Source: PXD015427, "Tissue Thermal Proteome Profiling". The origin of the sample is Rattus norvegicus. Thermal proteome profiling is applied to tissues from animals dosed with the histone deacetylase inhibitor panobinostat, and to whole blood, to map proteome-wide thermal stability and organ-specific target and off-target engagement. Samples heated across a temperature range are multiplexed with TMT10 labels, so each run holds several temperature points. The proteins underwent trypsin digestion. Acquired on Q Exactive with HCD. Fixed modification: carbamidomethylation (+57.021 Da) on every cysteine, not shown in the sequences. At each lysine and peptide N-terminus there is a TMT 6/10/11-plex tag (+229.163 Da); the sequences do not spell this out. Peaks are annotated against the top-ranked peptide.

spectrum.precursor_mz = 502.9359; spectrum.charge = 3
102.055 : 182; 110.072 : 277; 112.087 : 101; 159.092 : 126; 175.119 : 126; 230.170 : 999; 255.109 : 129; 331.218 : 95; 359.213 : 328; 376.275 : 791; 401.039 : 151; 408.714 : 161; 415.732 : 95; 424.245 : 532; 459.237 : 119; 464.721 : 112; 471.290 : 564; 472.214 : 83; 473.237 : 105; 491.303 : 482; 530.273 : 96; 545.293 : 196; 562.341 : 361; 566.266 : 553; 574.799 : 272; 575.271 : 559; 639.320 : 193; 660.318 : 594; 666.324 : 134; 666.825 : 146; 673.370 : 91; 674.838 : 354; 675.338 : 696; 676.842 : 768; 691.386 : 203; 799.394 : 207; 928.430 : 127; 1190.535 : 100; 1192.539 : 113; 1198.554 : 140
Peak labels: 102.055 = Imm-E, 112.087 = Imm-R-NH3, 159.092 = Imm-W, 230.170 = whole tag, 331.218 = a1, 359.213 = b1, 376.275 = y1, 408.714 = b4 2+, 415.732 = y5-NH3 2+, 424.245 = y5 2+, 464.721 = b5-NH3 2+, 472.214 = int(DREA), 473.237 = b5 2+, 491.303 = y2, 545.293 = b2, 562.341 = y3, 566.266 = b7 2+, 574.799 = y7 2+, 660.318 = b3, 673.370 = y4-H2O, 691.386 = y4, 799.394 = b4-NH3, 928.430 = b5-NH3
Sequence: EWDREADK
Confidence: near certain
Chemical formula: C60[13C]8H105N15[15N]2O21
Mass error: -1.4 ppm
Matched intensity: 59%
Bond coverage: 7 of 7
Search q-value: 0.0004
Order not fixed by the main ion series: none